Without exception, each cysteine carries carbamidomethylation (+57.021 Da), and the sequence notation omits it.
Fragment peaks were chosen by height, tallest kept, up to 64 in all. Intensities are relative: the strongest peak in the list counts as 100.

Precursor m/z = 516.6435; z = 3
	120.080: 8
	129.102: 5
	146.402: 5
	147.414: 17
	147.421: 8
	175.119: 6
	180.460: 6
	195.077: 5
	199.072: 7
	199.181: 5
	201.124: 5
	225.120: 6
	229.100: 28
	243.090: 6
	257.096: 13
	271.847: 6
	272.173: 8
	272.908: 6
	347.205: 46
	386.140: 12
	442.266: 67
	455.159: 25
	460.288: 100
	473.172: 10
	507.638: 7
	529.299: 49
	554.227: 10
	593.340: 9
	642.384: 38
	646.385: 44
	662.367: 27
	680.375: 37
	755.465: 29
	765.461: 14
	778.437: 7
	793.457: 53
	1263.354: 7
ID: ERPPLSILLSPPTK, probable, 90%
Mods: none
Molecular formula: C71H122N18O20
Precursor error: +0.3 ppm
Matched intensity: 45%
Bond coverage: 6 of 13
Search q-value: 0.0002
Measured neutral mass: 1546.909 Da
Residues whose order the peaks leave open: E1-L5, P11-K14
Identified fragments: y(1)-H2O at 129.102, internal LS at 201.124, y(4) at 442.266, y(5) at 529.299, b(5) at 593.340, y(6) at 642.384, b(6)-H2O at 662.367, b(6) at 680.375, y(7) at 755.465, a(7) at 765.461, b(7) at 793.457

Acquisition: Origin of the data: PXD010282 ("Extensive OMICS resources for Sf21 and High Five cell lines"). Organisms in this study: Spodoptera frugiperda and Trichoplusia ni. Conditions of this sample: strain: High Five; material: cells; extract: tryptic peptides, high pH reversed-phase prefractionated; method: MaxQuant Andromeda peak list, HCD FTMS. Protease used: trypsin. The software merged each recognised isotope cluster into one peak at charge 1.